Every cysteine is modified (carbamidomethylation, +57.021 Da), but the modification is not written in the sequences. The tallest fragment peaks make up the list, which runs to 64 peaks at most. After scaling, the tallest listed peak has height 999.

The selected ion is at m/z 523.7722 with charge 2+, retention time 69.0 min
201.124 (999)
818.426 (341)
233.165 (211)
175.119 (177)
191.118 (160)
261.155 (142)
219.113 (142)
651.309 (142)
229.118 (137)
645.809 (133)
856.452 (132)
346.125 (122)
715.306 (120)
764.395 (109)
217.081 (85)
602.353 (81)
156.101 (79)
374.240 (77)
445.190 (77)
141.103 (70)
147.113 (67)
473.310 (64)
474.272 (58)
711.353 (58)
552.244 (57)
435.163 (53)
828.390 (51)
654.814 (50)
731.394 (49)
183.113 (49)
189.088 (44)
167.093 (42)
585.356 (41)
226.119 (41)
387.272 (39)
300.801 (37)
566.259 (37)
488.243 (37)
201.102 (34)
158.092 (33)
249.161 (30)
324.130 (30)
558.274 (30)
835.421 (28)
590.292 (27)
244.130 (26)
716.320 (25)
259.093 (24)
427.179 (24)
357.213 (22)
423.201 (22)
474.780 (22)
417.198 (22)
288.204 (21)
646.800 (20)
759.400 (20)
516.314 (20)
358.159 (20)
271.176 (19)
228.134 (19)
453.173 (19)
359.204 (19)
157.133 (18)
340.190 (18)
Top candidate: DISEEVLNK
Confidence: confident, 99%
Modifications: none
Bonds covered: 7 of 8
Residues the ladder does not order: D1-I2
Fragment assignments: {"147.113": "y1 +K", "261.155": "y2 +N", "374.240": "y3 +L", "473.310": "y4 +V", "602.353": "y5 +E", "731.394": "y6 +E", "818.426": "y7 +S", "229.118": "b2 +DI", "445.190": "b4 +SE", "244.130": "y2-NH3", "357.213": "y3-NH3", "427.179": "b4-H2O", "201.124": "a2", "417.198": "a4", "189.088": "int. SE-CO", "217.081": "int. SE", "228.134": "int. LN", "259.093": "int. EE", "346.125": "int. SEE", "358.159": "int. EEV"}

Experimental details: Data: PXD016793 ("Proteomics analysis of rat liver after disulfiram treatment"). In terms of species, the sample is from Rattus norvegicus. The protease here was trypsin. The instrument was Q Exactive, and the fragmentation method was HCD.